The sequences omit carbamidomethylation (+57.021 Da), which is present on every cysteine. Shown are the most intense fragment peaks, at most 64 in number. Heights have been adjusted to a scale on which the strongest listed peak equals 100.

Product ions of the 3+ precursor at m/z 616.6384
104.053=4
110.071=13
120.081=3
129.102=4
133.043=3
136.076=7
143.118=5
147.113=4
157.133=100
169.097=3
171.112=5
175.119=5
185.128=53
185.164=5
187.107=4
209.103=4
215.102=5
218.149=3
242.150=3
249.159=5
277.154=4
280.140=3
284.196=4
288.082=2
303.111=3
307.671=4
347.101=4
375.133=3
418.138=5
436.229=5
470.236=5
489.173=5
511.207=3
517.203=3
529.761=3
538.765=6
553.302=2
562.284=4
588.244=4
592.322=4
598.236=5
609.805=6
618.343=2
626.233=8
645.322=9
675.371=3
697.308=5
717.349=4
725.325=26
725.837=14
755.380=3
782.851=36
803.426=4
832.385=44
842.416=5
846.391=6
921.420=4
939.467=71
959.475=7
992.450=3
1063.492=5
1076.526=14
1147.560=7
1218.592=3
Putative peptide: AIVDCAAAHPSYGVFGGR
Confidence: 90%
Lower-ranked matches: nothing close
Modified residues: only the fixed ones
Calculated mass: 1846.8785 Da
Matched intensity: 72%
Cleavages seen: 12 of 17
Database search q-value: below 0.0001
Neutral mass: 1846.893 Da
Order not shown by the fragments: A1-I2, D4-C5, G13-V14, F15-G17
What each peak is: y1 175.119; y4 436.229; y6 592.322; y7 755.380; y8 842.416; y9 939.467; y9^2 470.236; y10 1076.526; y10^2 538.765; y11 1147.560; y12 1218.592; y12^2 609.805; y13^2 645.322; y15^2 782.851; y16^2 832.385; b2 185.128; b3 284.196; y10-H2O^2 529.761; a2 157.133; int. VD-CO 187.107; int. AH 209.103; int. VD 215.102; int. AAH 280.140; int. CAA 303.111; int. DCA 347.101; int. VDC 375.133; int. DCAA 418.138; imm. H 110.071; imm. F 120.081; imm. C(cam) 133.043; imm. Y 136.076
Probable second peptide in the scan: AVAAGMNPM[Oxidation]DLK, 2+, precursor 617.30. Ions: y1 147.113; b2 171.112; b3 242.150; y8 921.420; y9 992.450; y10 1063.492

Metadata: Peptides were produced with trypsin as the protease. MS/MS on Orbitrap Exploris 480, fragmentation by HCD.